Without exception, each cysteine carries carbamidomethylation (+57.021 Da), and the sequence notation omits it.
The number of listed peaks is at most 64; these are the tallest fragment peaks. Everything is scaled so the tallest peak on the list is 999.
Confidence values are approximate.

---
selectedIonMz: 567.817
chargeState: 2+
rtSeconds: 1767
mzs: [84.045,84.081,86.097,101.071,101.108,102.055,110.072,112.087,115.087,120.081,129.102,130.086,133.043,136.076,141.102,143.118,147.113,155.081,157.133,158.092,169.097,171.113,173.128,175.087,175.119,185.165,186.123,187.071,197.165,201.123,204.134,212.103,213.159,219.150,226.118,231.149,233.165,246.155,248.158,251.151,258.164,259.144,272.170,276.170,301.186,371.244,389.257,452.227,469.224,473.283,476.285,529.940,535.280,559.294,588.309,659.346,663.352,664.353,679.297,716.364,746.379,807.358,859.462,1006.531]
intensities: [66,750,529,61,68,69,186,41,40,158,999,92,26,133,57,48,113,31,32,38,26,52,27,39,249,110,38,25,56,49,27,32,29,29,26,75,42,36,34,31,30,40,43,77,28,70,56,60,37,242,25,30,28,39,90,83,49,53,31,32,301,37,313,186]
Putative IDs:
1. KFISADGGIAR (toss-up)
2. KFISADGGLAR (toss-up)
Measured neutral mass: 1133.619 Da
Annotation under the best match:
84.081,imm. K-NH3
86.097,imm. L/I
859.462,y9
746.379,y8
175.119,y1
473.283,y5
1006.531,y10
120.081,imm. F
588.309,y6
659.346,y7
276.170,b2
371.244,b3-H2O
101.108,a1
389.257,b3
171.113,int. GI
201.123,int. IS
143.118,int. GI-CO
112.087,imm. R-NH3
259.144,b2-NH3
158.092,y1-NH3
246.155,y2
173.128,int. IS-CO
187.071,int. AD
476.285,b4

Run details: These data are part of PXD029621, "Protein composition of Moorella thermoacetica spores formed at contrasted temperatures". Species sampled: Moorella thermoacetica ATCC 39073. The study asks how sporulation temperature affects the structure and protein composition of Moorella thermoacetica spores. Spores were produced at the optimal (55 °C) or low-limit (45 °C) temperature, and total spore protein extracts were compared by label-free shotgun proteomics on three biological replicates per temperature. Recorded for this sample: strain: ATCC 39073; material: spores; treatment: sporulation at 55 °C; medium: meat liver agar; extract: total spore protein extract. Protease for the digest: trypsin. MS instrument: Exactive Plus | fragmentation: HCD.